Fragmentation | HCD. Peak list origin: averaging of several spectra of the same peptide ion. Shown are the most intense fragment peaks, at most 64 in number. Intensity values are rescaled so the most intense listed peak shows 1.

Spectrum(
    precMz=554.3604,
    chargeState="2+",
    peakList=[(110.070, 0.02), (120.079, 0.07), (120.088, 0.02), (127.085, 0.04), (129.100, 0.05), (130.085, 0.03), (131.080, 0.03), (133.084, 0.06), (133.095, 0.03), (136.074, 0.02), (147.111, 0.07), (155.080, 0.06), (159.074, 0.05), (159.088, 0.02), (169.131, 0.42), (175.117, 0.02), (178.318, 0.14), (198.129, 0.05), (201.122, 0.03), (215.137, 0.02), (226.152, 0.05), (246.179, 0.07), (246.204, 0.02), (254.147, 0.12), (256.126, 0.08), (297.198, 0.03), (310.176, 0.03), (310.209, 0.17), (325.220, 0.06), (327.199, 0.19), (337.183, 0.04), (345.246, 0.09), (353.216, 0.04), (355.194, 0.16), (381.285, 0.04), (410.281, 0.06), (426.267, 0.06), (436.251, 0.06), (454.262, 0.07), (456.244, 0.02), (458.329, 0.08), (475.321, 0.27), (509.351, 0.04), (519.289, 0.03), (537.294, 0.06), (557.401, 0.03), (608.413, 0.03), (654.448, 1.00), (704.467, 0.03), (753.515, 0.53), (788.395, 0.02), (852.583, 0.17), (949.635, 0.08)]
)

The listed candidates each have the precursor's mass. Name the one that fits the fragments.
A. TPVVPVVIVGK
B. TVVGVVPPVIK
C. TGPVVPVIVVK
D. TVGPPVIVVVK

C, peptide TGPVVPVIVVK.

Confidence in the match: firm, 99%
Peak annotations: [(127.085, "int(GP-CO)"), (129.100, "y1-H2O"), (130.085, "y1-NH3"), (131.080, "a2"), (147.111, "y1"), (155.080, "int(GP)"), (159.074, "b2"), (246.179, "y2"), (254.147, "int(GPV)"), (256.126, "b3"), (310.209, "int(PVI)"), (327.199, "a4"), (337.183, "b4-H2O"), (345.246, "y3"), (353.216, "int(GPVV)"), (355.194, "b4"), (426.267, "a5"), (436.251, "b5-H2O"), (454.262, "b5"), (458.329, "y4"), (475.321, "y9++"), (557.401, "y5"), (654.448, "y6"), (753.515, "y7"), (852.583, "y8"), (949.635, "y9")]